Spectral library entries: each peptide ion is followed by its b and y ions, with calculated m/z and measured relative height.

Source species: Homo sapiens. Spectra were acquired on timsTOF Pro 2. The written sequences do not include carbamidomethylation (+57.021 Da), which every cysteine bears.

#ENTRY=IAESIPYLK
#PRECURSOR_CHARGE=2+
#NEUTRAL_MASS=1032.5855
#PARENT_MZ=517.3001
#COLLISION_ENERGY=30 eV
Product m/z	Intensity	label
185.128	116	b2
423.260	349	y3
520.313	999	y4
633.397	53	y5
720.429	174	y6
774.403	53	b7
849.472	280	y7
920.509	58	y8

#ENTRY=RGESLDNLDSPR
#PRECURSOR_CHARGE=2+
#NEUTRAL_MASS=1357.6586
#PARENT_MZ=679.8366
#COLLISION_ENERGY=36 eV
Product m/z	Intensity	label
359.204	999	y3
658.315	693	b6
701.358	919	y6
1000.469	451	b9
1087.501	322	b10
1145.543	161	y10

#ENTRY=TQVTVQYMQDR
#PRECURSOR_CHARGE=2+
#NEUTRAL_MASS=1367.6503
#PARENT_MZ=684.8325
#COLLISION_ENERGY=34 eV
Product m/z	Intensity	label
230.114	174	b2
329.182	999	b3
418.204	451	y3
430.230	561	b4
529.298	155	b5
549.245	161	y4
712.308	200	y5
840.367	251	y6
939.435	187	y7
1040.483	226	y8
1139.551	509	y9

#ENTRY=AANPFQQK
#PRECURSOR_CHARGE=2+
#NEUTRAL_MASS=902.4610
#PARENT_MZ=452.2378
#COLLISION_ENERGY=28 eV
Product m/z	Intensity	label
257.124	409	b3
403.230	726	y3
501.246	999	b5
550.298	515	y4
647.351	363	y5
761.394	379	y6

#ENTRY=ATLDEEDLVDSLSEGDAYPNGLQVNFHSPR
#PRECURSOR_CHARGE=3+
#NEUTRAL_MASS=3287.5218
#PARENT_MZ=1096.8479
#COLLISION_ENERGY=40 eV
Product m/z	Intensity	label
272.172	658	y2
401.203	548	b4
530.246	536	b5
577.807	926	y10 2+
634.828	634	y11 2+
659.288	329	b6
683.355	585	y12 2+
757.374	134	y6
764.886	134	y13 2+
774.315	585	b7
800.405	378	y14 2+
886.429	451	y16 2+
887.399	122	b8
950.950	122	y17 2+
984.501	134	y8
986.468	134	b9
994.466	122	y18 2+
1051.009	999	y19 2+
1094.525	779	y20 2+
1097.585	146	y9
1101.495	719	b10
1152.038	634	y21 2+
1188.527	256	b11
1201.572	621	y22 2+
1258.114	122	y23 2+
1268.649	439	y11
1301.611	146	b12
1315.628	840	y24 2+
1365.702	317	y12
1380.149	122	y25 2+
1444.670	122	y26 2+
1502.184	134	y27 2+
1558.726	451	y28 2+
1574.707	536	b15

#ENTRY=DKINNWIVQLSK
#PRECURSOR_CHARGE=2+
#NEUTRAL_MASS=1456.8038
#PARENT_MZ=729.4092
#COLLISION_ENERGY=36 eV
Product m/z	Intensity	label
234.145	351	y2
357.213	567	b3
471.256	270	b4
475.287	675	y4
574.356	675	y5
687.440	999	y6
987.562	270	y8
1101.605	648	y9
1214.689	270	y10

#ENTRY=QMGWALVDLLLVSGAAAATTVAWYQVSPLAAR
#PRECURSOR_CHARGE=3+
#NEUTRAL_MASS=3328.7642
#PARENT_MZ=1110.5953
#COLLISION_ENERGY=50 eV
Product m/z	Intensity	label
527.330	590	y5
614.362	636	y6
1004.552	704	y9
1190.632	999	y10
1261.669	272	y11
1360.737	568	y12
1461.785	954	y13
1562.833	500	y14

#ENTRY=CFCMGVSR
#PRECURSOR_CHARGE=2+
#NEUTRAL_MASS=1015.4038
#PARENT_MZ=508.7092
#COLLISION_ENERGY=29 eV
Product m/z	Intensity	label
262.151	139	y2
308.106	105	b2
361.219	201	y3
418.241	640	y4
468.137	53	b3
549.281	712	y5
709.312	999	y6
856.380	120	y7